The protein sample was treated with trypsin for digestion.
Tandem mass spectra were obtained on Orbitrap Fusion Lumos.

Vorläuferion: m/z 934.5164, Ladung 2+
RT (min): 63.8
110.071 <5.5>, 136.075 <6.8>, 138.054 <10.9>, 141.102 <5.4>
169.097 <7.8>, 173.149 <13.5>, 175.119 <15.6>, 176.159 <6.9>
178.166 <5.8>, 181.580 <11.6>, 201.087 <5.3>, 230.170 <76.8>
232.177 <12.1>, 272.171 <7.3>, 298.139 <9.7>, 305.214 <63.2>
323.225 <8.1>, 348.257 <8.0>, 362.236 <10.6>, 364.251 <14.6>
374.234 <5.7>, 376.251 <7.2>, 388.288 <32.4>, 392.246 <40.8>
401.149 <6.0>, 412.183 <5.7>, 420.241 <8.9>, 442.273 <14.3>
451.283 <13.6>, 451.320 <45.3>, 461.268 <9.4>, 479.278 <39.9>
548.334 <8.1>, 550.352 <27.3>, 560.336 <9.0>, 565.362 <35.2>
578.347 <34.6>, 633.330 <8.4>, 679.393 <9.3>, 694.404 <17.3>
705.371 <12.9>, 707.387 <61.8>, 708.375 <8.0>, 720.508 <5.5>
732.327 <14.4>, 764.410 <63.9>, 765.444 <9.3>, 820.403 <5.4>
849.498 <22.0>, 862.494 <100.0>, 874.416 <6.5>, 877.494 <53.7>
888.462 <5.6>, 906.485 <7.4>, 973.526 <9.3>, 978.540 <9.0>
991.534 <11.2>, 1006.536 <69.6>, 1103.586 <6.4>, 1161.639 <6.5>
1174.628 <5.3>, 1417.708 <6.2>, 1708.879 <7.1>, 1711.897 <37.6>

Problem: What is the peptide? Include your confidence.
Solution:
#1 [TMTpro]-SSVEGLEPAENK[TMTpro] [0.99]

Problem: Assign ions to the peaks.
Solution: 141.102 [int. PA-CO]; 169.097 [int. PA]; 201.087 [int. AE]; 298.139 [int. EPA]; 305.214 [whole tag]; 364.251 [a1]; 392.246 [b1]; 412.183 [int. PAEN]; 451.283 [a2]; 451.320 [y1]; 461.268 [b2-H2O]; 479.278 [b2]; 548.334 [y2-NH3]; 550.352 [a3]; 560.336 [b3-H2O]; 565.362 [y2]; 578.347 [b3]; 679.393 [a4]; 694.404 [y3]; 707.387 [b4]; 764.410 [b5]; 765.444 [y4]; 849.498 [a6]; 862.494 [y5]; 877.494 [b6]; 973.526 [y6-H2O]; 978.540 [a7]; 991.534 [y6]; 1006.536 [b7]; 1103.586 [b8]; 1161.639 [y8]; 1174.628 [b9]; 1417.708 [b11]